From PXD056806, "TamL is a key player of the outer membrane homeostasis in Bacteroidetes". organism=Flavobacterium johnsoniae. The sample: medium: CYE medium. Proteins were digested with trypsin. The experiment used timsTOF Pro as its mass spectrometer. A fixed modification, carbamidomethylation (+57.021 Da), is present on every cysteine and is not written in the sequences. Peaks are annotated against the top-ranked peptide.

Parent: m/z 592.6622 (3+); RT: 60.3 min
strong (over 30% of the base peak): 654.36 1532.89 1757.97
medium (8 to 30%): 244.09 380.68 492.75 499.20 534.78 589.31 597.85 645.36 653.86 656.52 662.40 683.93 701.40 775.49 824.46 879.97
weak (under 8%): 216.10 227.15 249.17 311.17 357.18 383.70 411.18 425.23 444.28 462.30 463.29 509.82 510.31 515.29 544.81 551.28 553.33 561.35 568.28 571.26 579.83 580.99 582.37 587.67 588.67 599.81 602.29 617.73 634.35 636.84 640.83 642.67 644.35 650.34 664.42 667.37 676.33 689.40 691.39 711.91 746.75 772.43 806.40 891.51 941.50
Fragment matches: 462.30: y4, 561.35: y5, 662.40: y6, 775.49: y7, 509.82: y9^2, 553.33: y10^2, 653.86: y12^2, 1532.89: y14, 824.46: y15^2, 244.09: b2, 357.18: b3, 444.28: y4-H2O, 544.81: y10-NH3^2, 645.36: y12-NH3^2, 701.40: y13-H2O^2, 599.81: b11-NH3^2, 216.10: a2
Proposed peptides:
1. QDLINSSKDLTVLTTK | near certain, 99%
Chemical formula: C76H134N20O28
Mass error: -1.6 ppm
Share of listed intensity explained: 30%
Backbone bonds with an ion: 10 of 15